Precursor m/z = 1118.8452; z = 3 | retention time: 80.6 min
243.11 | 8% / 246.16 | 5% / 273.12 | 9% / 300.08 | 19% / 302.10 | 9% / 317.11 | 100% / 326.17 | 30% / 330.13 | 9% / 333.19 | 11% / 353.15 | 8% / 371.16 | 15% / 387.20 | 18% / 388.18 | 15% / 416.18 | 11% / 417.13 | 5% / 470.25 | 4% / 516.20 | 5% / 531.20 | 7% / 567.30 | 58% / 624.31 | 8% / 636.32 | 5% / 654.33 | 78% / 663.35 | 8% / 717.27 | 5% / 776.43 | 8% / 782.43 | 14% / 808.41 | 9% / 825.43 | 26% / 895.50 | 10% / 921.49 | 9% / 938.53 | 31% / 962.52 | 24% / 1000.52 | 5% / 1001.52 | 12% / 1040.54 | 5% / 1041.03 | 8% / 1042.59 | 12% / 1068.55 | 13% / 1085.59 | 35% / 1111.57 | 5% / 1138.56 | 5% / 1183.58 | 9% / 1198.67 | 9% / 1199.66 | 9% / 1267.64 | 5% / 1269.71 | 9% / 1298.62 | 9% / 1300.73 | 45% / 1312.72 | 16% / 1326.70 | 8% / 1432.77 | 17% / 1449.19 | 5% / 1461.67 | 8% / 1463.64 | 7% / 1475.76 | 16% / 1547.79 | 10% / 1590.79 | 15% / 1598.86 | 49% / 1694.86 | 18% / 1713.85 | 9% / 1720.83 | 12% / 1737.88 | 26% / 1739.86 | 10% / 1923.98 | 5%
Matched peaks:
m/z 246.16: y2+
m/z 333.19: y3+
m/z 470.25: y4+
m/z 567.30: y5+
m/z 654.33: y6+
m/z 825.43: y7+
m/z 938.53: y8+
m/z 1085.59: y9+
m/z 1198.67: y10+
m/z 1312.72: y11+
m/z 1475.76: y12+
m/z 1590.79: y13+
m/z 1737.88: y14+
m/z 1111.57: y19++
m/z 317.11: b3+
m/z 416.18: b4+
m/z 531.20: b5+
m/z 717.27: b7+
m/z 636.32: y6-H2O+
m/z 808.41: y7-NH3+
m/z 921.49: y8-NH3+
m/z 1068.55: y9-NH3+
m/z 1720.83: y14-NH3+
m/z 1461.67: y26-NH3++
m/z 300.08: b3-NH3+
m/z 388.18: a4+
m/z 273.12: internal-SNA
m/z 302.10: internal-DDA
m/z 330.13: internal-DVD
m/z 417.13: internal-DDAD
Interpretation: SNDVDDADDGEVSNAIFDYNLFLK(+43.01)SPHSAR - 0.90
Elemental formula: C143H212N40O54
Precursor error: +1.9 ppm
Intensity explained: 58%
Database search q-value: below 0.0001
Measured neutral mass: 3353.514 Da
Residues whose order the peaks leave open: S1-D3, D6-A7, D8-E11, V12-I16, A29-R30

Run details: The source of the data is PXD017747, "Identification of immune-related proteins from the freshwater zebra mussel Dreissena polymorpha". The sample originates from Dreissena polymorpha. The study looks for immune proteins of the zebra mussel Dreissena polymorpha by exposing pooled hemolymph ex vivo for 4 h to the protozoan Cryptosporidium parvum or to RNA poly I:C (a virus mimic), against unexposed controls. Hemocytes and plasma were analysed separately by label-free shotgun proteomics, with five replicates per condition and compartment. The digestion used trypsin. The instrument in this experiment was Q Exactive HF.